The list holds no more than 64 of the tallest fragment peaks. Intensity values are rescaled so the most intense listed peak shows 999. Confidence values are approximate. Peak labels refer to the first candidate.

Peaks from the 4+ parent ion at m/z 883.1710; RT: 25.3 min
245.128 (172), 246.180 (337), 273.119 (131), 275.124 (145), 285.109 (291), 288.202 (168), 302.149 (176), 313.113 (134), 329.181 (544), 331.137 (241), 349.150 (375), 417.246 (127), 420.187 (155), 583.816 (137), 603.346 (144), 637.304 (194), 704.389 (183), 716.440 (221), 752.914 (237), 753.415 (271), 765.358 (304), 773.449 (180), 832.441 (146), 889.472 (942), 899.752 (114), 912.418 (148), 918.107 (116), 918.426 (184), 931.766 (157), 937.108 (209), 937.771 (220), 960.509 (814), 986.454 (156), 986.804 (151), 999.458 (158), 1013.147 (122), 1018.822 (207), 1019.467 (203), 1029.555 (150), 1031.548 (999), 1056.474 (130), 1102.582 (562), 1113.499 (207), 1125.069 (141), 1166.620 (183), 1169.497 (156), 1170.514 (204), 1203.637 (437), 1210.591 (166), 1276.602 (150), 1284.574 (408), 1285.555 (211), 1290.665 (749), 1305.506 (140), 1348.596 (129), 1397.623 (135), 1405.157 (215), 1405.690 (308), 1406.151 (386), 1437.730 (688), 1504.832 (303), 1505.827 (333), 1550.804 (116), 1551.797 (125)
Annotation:
246.18,y2+
716.44,y6+
773.45,y7+
1029.56,y9+
1166.62,y10+
583.82,y10++
704.39,y12++
1504.83,y13+
752.91,y13++
1210.59,y21++
918.11,y25+++
1405.16,y26++
937.11,y26+++
349.15,b3+
420.19,b4+
331.14,b3-H2O+
273.12,int SNA
302.15,int GPF
753.42,y13++ isotope
1505.83,y13+ isotope
Proposed peptide: FSNAGPFGGGSMGDFANHHHPLQHQQGPPYIVK (90%)
PTMs: none
Mass error: +0.4 ppm
Intensity explained: 26%
Backbone bonds with an ion: 12 of 32
Protein match: Protein PSP2 (PSP2, P50109)
Organism: Saccharomyces cerevisiae
Observed mass: 3528.655 Da
Residues the ladder does not order: F1-N3, G5-F7, G9-M12, G13-H20, L22-Q23, P28-I31, V32-K33

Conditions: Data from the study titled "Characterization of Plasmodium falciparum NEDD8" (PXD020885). The sample is from Saccharomyces cerevisiae. Sample conditions: strain: BY4741; material: anti-HA immunoprecipitate of cell lysate; genotype: wild type; treatment: anti-HA immunoprecipitation; medium: YPD; extract: in-gel tryptic digest. Protein cleavage by trypsin. MS instrument: Q Exactive HF | fragmentation: HCD.